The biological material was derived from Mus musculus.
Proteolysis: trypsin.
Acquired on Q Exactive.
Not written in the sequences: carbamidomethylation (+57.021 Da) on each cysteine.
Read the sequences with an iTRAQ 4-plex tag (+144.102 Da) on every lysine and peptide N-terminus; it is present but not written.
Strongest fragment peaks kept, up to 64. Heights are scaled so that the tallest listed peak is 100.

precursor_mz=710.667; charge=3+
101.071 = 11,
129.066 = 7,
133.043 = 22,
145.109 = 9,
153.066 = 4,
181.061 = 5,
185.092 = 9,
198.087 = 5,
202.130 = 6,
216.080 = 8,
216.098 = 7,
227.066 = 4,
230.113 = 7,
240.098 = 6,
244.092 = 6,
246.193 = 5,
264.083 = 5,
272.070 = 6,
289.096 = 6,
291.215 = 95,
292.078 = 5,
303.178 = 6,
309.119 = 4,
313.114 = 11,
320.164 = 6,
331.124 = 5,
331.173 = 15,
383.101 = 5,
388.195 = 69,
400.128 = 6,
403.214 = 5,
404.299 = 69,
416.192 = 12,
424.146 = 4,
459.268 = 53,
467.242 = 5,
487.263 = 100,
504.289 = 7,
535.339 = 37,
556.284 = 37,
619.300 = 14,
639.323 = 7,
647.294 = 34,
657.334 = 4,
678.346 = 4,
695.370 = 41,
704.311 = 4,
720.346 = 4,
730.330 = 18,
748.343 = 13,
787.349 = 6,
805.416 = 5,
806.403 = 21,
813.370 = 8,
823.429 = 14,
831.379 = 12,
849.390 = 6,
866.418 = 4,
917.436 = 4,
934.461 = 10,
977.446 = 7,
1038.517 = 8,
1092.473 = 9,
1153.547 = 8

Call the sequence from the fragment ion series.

Precursor (3+) at m/z 710.667: neutral mass 2128.979 Da.

y ions: C-terminus first, starting mass water plus a proton (19.018):
y1 291.215: +272.197 = K(+144.10)
y2 404.299: +113.084 = L/I
y3 535.339: +131.040 = M
y4 695.370: +160.031 = C(+57.02)
y5 823.429: +128.059 = Q
y7 1038.517: +215.088 = maybe N + T, or Q + S; order not shown
y8 1153.547: +115.030 = maybe D
Last y ion to whole peptide (MH+): 976.44 = a gap of unknown composition

Reading the b ions from the N-terminus, with a proton (1.007) as the start:
b1 202.130: +201.123 = G with the terminal +144.10
b2 331.173: +129.043 = E
b3 388.195: +57.022 = G
b4 487.263: +99.068 = V
b5 647.294: +160.031 = C(+57.02)
b6 748.343: +101.049 = T
b7 849.390: +101.047 = T
b8 977.446: +128.056 = Q
b9 1092.473: +115.027 = maybe D

Result: GEGVCTTQ<gap 115.027><gap 215.088>QCMLK, incomplete where a mass is shown. Read L as L or I.

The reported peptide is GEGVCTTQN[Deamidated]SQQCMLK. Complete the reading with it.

115.027: N[Deamidated], 115.027 by calculation
215.088: SQ, 215.091 by calculation
Peptide mass: 2128.979 Da (calculated).

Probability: 0.99
Peak labels:
487.263,b4
291.215,y1
388.195,b3
404.299,y2
459.268,a4
695.370,y4
535.339,y3
647.294,b5
133.043,Imm-C(cam)
806.403,y5-17
730.330,b6-18
331.173,b2
619.300,a5
823.429,y5
748.343,b6
831.379,b7-18
101.071,Imm-Q
313.114,internal QN[Deamidated]S-18
934.461,y6-17
145.109,intact tag
1092.473,b9
1038.517,y7
1153.547,y8
813.370,y12-18^2+
977.446,b8
230.113,internal TQ
216.098,internal SQ
244.092,internal QN[Deamidated]
849.390,b7
202.130,b1
289.096,internal QC
303.178,a2
264.083,internal CM-28
331.124,internal QN[Deamidated]S
292.078,internal CM
198.087,internal SQ-18
678.346,y4-17
720.346,a6